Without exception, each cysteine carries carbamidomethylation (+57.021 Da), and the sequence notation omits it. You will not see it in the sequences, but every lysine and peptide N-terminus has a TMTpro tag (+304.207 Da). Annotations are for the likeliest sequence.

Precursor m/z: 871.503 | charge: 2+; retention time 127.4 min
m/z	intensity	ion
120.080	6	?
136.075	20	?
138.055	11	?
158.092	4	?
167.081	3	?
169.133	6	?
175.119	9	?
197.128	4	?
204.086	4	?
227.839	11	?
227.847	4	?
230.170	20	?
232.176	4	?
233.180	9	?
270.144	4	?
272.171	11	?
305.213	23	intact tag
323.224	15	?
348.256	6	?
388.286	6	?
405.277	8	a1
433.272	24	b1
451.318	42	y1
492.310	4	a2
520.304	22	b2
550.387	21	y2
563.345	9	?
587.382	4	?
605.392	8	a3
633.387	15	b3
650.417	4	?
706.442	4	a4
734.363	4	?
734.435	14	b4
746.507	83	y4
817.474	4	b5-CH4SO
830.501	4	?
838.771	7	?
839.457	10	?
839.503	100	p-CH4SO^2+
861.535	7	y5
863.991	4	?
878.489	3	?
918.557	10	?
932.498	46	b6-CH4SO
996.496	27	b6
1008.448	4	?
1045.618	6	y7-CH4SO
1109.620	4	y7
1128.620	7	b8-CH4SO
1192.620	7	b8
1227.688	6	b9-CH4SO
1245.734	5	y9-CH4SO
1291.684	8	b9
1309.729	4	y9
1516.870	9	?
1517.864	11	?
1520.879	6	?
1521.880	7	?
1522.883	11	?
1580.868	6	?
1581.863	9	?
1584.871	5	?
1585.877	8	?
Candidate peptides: {"QSLTM(ox)DPVVK": 0.99}
Monoisotopic mass: 1740.9941 Da
Bonds covered: 8 of 9
Taxon: Homo sapiens
Order not fixed by the main ion series: P7-V8

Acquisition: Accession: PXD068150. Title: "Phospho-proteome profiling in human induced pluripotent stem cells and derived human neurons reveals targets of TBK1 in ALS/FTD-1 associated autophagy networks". Biological source: Homo sapiens. The sample: method: TMTpro 18-plex, Orbitrap HCD MS2. Cleavage enzyme: trypsin. Acquired with HCD fragmentation.